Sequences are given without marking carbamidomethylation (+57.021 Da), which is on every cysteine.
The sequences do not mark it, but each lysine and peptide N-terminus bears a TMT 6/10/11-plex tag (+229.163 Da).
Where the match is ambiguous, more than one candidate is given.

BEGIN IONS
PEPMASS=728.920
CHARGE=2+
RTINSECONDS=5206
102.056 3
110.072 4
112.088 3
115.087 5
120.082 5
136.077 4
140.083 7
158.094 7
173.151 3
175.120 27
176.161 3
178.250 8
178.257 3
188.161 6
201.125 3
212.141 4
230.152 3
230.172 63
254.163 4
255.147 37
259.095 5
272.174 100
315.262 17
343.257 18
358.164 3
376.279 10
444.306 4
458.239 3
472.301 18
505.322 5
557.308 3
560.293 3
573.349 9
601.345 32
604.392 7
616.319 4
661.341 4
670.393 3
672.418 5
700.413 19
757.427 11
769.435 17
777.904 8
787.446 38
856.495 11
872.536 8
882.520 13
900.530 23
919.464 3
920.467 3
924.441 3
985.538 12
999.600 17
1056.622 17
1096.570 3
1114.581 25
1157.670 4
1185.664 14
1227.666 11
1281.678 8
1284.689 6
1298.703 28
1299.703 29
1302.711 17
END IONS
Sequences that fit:
1. IEEVSLVGEPR: very strong
Modified residues: only the fixed ones; Molecular formula: C61[13C]4H110N15[15N]O21; Monoisotopic mass: 1455.8136 Da; Intensity explained: 75%; Cleavages seen: 10 of 10; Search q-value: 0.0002
Fragment matches:
* 175.120 = y(1)+
* 272.174 = y(2)+
* 458.239 = y(4)+
* 557.308 = y(5)+
* 670.393 = y(6)+
* 757.427 = y(7)+
* 856.495 = y(8)+
* 985.538 = y(9)+
* 1114.581 = y(10)+
* 343.257 = b(1)+
* 472.301 = b(2)+
* 601.345 = b(3)+
* 700.413 = b(4)+
* 787.446 = b(5)+
* 900.530 = b(6)+
* 999.600 = b(7)+
* 1056.622 = b(8)+
* 1185.664 = b(9)+
* 158.094 = y(1)-NH3+
* 254.163 = y(2)-H2O+
* 255.147 = y(2)-NH3+
* 1096.570 = y(10)-H2O+
* 769.435 = b(5)-H2O+
* 882.520 = b(6)-H2O+
* 315.262 = a(1)+
* 444.306 = a(2)+
* 573.349 = a(3)+
* 672.418 = a(4)+
* 872.536 = a(6)+
* 1157.670 = a(9)+
* 201.125 = internal-SL
* 259.095 = internal-EE
* 358.164 = internal-EEV
* 102.056 = imm(E)
* 112.088 = imm(R-NH3)
* 230.172 = tag ion

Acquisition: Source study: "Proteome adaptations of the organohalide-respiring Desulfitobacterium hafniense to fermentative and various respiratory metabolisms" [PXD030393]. The sample under study is from Desulfitobacterium hafniense DCB-2. Experimental condition: strain: DCB-2; material: cells; extract: OFF-Gel peptide fraction; fraction: 01. Enzyme: trypsin. Measured on Orbitrap Fusion Lumos (HCD).